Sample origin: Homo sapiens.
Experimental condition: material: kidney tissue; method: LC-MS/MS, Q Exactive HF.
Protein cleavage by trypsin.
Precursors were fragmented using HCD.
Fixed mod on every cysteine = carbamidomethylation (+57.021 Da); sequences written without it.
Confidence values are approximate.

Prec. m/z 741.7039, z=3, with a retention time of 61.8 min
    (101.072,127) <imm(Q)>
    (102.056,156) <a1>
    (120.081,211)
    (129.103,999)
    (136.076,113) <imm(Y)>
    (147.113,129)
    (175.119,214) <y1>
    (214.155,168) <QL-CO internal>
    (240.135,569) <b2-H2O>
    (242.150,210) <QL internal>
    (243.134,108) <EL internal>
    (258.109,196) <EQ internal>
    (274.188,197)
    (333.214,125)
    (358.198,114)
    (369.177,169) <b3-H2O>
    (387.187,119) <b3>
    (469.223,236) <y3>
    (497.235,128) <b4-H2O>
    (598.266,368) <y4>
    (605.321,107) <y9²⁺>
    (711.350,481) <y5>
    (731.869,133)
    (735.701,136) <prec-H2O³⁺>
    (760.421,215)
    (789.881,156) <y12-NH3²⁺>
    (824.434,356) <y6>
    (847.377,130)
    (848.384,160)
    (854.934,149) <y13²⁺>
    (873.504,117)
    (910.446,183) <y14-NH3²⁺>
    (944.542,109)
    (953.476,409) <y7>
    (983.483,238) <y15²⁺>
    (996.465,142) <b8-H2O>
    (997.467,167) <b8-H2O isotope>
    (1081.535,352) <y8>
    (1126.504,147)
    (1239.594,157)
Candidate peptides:
1. EKEQLQEEKQELLEYMR - secure, 99%
Modified residues: none | Elemental formula: C95H155N25O34S | Monoisotopic mass: 2222.0889 Da | Explained intensity: 66% | Protein: Calcium-binding and coiled-coil domain-containing protein 1 (CALCOCO1, Q9P1Z2) | Location: 485-501 | Neutral mass: 2222.090 Da